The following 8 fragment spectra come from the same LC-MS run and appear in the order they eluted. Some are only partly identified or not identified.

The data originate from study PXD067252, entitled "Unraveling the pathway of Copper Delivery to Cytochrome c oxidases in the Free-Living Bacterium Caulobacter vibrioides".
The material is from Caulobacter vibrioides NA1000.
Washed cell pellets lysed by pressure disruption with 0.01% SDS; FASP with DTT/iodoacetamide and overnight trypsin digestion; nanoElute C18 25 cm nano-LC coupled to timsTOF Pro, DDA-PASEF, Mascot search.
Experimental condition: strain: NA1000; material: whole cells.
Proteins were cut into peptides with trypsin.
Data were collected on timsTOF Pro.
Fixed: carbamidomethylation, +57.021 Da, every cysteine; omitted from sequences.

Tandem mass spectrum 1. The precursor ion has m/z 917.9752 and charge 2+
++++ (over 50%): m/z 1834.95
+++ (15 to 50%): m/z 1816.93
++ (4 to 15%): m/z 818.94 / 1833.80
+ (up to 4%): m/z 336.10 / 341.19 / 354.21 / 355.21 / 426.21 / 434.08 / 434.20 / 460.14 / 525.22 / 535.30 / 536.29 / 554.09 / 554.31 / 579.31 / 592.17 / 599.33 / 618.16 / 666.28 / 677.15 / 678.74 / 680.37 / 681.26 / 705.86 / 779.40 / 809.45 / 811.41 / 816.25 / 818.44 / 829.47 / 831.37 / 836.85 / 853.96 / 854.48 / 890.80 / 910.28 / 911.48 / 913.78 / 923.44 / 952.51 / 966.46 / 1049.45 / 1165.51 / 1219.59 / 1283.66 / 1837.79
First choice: QAPQKPFVQPDAQPQR
Conf.: 0.90
Explained intensity: 50% | Protein match: Uncharacterized protein (CCNA_03790, A0A0H3CCJ5) | Position in protein: 64-79 | Order taken from the database: P3-Q9, P10-D11, A12-R16
Annotation: {"y5": 599.33, "y7": 811.41, "y14^2": 818.44, "y15^2": 853.96, "b5-18": 535.30, "b5-17": 536.29, "prec": 1834.95}

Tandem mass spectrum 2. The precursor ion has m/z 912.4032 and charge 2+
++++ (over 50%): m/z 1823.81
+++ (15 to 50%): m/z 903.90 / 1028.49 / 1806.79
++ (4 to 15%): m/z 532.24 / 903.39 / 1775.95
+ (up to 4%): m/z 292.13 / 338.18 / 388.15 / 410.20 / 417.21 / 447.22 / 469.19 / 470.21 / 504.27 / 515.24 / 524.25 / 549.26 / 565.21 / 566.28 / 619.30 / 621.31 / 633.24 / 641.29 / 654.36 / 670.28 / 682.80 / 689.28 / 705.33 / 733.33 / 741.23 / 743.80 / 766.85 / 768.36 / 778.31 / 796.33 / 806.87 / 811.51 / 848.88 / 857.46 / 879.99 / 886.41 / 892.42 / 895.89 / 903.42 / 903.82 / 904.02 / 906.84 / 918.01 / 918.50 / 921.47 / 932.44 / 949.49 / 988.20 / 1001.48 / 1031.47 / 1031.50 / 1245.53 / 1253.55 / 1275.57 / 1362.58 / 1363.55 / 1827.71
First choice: QYGLSCSPPTGGGSHYR
Conf.: 0.90
Explained intensity: 56% | Protein match: HicA-related toxin-antitoxin protein (CCNA_03983, A0A0H3IXU9) | Position in protein: 30-46 | Order taken from the database: Q1-Y2, G3-L4, C6-S7, P8-T10, G13-H15, Y16-R17
Annotation: {"y2": 338.18, "y5": 619.30, "y7": 733.33, "y10": 1028.49, "y12": 1275.57, "y13": 1362.58, "y15^2": 766.85, "b2": 292.13, "b5": 549.26, "b7": 796.33, "b5-17": 532.24, "b7-18": 778.31, "b13-17": 1245.53, "prec-18^2": 903.39, "prec-17^2": 903.90, "prec": 1823.81, "int(PPTGG)": 410.20}

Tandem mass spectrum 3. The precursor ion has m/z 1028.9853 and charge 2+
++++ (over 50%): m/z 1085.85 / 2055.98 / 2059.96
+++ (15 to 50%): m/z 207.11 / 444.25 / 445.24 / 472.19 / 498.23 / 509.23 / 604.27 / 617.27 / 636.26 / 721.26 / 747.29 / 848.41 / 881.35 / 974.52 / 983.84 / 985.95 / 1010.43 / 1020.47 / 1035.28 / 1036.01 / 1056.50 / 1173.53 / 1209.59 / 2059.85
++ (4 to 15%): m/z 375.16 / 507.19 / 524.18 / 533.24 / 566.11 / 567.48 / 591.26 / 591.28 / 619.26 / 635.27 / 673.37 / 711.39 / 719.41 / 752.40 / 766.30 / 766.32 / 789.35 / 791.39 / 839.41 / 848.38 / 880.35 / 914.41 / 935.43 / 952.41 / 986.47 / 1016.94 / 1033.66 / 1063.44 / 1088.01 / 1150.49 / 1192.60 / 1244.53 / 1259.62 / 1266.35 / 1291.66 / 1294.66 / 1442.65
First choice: AYANSGAMSVGSIGSIGGSQDK
Conf.: 0.90
Explained intensity: 13% | Protein match: Flagellar hook-basal body complex protein FliE (fliE, Q9A9M3) | Position in protein: 10-31 | Order taken from the database: A1-A7, S9-V10, G11-I13, S15-I16, G17-K22
Annotation: {"y6": 591.26, "y8": 791.39, "y9": 848.41, "y14": 1291.66, "b7": 635.27, "b8": 766.32, "b10": 952.41, "b7-18": 617.27, "a2": 207.11, "prec-17^2": 1020.47}

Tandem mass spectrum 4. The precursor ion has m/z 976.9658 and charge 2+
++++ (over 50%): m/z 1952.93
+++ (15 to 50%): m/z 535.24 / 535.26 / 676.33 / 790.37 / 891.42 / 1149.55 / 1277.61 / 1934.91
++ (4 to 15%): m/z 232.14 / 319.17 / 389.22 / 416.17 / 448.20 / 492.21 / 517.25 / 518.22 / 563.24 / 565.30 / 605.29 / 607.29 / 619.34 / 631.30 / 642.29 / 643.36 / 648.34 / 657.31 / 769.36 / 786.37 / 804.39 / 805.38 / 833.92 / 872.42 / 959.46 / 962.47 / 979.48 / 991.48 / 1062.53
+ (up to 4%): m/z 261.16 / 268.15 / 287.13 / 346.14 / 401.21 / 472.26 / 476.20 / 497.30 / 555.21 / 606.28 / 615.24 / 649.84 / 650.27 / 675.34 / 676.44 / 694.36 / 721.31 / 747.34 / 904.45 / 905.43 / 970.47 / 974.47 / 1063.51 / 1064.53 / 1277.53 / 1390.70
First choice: ATDQFLQSASLNAASESGR
Conf.: 0.99
Explained intensity: 58% | Protein match: Flagellar hook-associated protein 1 (flaN, A0A0H3C503) | Position in protein: 63-81 | Order taken from the database: A1-Q4, L11-A13, S15-E16, G18-R19
Annotation: {"y2": 232.14, "y3": 319.17, "y5": 535.24, "y6": 606.28, "y9": 904.45, "y10": 991.48, "y11": 1062.53, "y12": 1149.55, "y13": 1277.61, "y14": 1390.70, "b4": 416.17, "b5": 563.24, "b6": 676.33, "b7": 804.39, "b8": 891.42, "b9": 962.47, "y5-18": 517.25, "y5-17": 518.22, "y10-17": 974.47, "b7-18": 786.37, "a6": 648.34, "prec": 1952.93, "int(QSA)": 287.13}

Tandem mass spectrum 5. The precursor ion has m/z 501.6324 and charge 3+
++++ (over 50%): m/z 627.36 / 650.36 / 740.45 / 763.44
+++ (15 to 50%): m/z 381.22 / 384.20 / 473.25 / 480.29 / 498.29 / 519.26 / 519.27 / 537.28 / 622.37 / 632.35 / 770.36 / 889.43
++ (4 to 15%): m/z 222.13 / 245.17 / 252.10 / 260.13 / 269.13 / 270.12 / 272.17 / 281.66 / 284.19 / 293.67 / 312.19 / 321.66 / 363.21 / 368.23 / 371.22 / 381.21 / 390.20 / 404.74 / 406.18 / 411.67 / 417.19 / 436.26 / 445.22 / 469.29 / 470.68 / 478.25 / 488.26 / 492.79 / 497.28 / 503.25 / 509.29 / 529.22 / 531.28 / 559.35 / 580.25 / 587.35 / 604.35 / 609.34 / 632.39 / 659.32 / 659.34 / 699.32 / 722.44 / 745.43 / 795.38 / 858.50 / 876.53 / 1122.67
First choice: IGAHGTLIIFVHPK
Conf.: 0.90
Explained intensity: 54% | Protein match: Methylmalonyl CoA epimerase (CCNA_02011, A0A0H3C7Z1) | Position in protein: 108-121 | Order taken from the database: I1-T6, H12-K14
Annotation: {"y3": 381.22, "y4": 480.29, "y5": 627.36, "y6": 740.45, "b6": 537.28, "b7": 650.36, "b8": 763.44, "b9": 876.53, "b11": 1122.67, "y3-18": 363.21, "y11-18^2": 622.37, "b6-18": 519.27, "b6-18^2": 260.13, "b7-18": 632.35, "b8-18": 745.43, "int(FVH)": 384.20}

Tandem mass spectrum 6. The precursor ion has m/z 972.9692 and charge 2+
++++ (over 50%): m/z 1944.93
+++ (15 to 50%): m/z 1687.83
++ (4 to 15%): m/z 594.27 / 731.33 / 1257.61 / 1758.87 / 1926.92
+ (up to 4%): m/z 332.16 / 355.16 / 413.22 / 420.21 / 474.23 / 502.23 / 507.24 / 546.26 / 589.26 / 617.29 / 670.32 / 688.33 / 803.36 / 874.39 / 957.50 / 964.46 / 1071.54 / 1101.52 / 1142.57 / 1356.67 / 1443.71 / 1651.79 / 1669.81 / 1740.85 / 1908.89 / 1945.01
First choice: GEAPFSVDANLLHSSSEGK
Conf.: 0.99
Explained intensity: 95% | Protein match: Argininosuccinate synthase (argG, B8GXL9) | Position in protein: 178-196 | Order taken from the database: G1-E2, S16-K19
Annotation: {"y4": 420.21, "y5": 507.24, "y6": 594.27, "y7": 731.33, "y9": 957.50, "y10": 1071.54, "y11": 1142.57, "y12": 1257.61, "y13": 1356.67, "y14": 1443.71, "y16": 1687.83, "y17": 1758.87, "b4": 355.16, "b5": 502.23, "b6": 589.26, "b7": 688.33, "b8": 803.36, "b9": 874.39, "b11": 1101.52, "y16-18": 1669.81, "y17-18": 1740.85, "b7-18": 670.32, "a5": 474.23, "prec-17^2": 964.46, "prec": 1944.93, "int(PFS)": 332.16, "int(PFSVD)": 546.26, "int(PFSVDA)": 617.29}

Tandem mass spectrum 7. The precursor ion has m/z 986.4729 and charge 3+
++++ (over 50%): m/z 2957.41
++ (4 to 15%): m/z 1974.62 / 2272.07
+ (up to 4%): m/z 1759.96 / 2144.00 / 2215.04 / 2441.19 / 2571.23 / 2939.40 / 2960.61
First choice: SWLEGLGAASDHTVSPGNHDALAGVGGPER
Conf.: 0.60
Annotation: {"y22": 2144.00, "y23": 2215.04, "y24": 2272.07, "y27": 2571.23, "prec": 2957.41}

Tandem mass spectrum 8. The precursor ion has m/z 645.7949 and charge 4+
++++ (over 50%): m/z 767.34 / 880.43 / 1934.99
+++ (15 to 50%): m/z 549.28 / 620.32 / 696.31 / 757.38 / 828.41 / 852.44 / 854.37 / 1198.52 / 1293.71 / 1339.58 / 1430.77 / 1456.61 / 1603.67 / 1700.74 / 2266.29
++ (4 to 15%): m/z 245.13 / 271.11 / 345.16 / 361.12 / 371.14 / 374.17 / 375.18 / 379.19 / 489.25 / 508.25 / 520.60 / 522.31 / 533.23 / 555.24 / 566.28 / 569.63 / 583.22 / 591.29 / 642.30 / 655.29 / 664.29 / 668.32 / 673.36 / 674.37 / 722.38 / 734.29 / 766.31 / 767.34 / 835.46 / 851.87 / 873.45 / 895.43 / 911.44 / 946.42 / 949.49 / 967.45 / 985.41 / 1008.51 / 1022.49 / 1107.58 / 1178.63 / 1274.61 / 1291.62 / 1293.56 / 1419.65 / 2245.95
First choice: ALLDHCGLPFEEACLSPHENDR
Conf.: 0.90
Explained intensity: 41% | Protein match: Tetratricopeptide repeat family protein (CCNA_03228, A0A0H3CBU7) | Position in protein: 603-624 | Order taken from the database: A1-G7, A13-C14, P17-H18, E19-R22
Annotation: {"y4": 533.23, "y6": 767.34, "y7": 854.37, "y8": 967.45, "y10": 1198.52, "y11^2": 664.29, "y12": 1456.61, "y13": 1603.67, "y14": 1700.74, "b7": 767.34, "b8": 880.43, "b9^2": 489.25, "y9-18^2": 555.24, "y11-18^2": 655.29, "a8": 852.44, "int(ACL)": 345.16, "int(EAC)": 361.12, "int(PFE)": 374.17}